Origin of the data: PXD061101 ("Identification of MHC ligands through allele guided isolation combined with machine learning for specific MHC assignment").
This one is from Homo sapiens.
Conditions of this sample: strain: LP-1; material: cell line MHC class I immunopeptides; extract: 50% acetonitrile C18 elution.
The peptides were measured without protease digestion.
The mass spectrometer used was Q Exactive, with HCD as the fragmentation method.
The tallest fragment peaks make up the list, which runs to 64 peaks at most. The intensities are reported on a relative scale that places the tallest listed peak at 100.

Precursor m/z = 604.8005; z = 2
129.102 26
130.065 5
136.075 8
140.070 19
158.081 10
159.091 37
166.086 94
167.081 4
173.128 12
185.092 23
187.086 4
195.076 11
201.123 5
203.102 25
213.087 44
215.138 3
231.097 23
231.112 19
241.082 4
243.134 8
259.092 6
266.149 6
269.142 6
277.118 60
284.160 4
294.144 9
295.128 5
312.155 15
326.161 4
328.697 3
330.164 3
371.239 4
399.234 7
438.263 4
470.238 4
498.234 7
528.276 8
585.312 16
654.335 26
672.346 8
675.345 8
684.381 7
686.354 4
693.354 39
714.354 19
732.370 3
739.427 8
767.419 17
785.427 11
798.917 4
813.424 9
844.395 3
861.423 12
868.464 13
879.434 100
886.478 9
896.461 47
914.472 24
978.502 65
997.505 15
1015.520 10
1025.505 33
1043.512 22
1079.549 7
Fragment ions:
y1	166.086
y2	295.128
y5	693.354
y6	879.434
y7	978.502
y8	1079.549
b2	231.097
b3	330.164
b5	672.346
b6	785.427
b7	914.472
b8	1043.512
y2-H2O	277.118
y5-H2O	675.345
y6-H2O	861.423
b2-H2O	213.087
b3-H2O	312.155
b4-H2O	498.234
b5-H2O	654.335
b6-H2O	767.419
b7-H2O	896.461
b8-H2O	1025.505
a2	203.102
a7	886.478
a8	1015.520
internal TV-CO	173.128
internal TV	201.123
internal LE-CO	215.138
internal EE-H2O	241.082
internal LE	243.134
internal EE	259.092
internal RLE	399.234
internal RLEE	528.276
internal WRLE	585.312
imm. W	159.091
Candidates, best first:
1. ETVWRLEEF, probability 99%
PTMs: none
Formula: C56H81N13O17
Monoisotopic mass: 1207.5873 Da
Explained intensity: 76%
Bond coverage: 8 of 8
Measured neutral mass: 1207.586 Da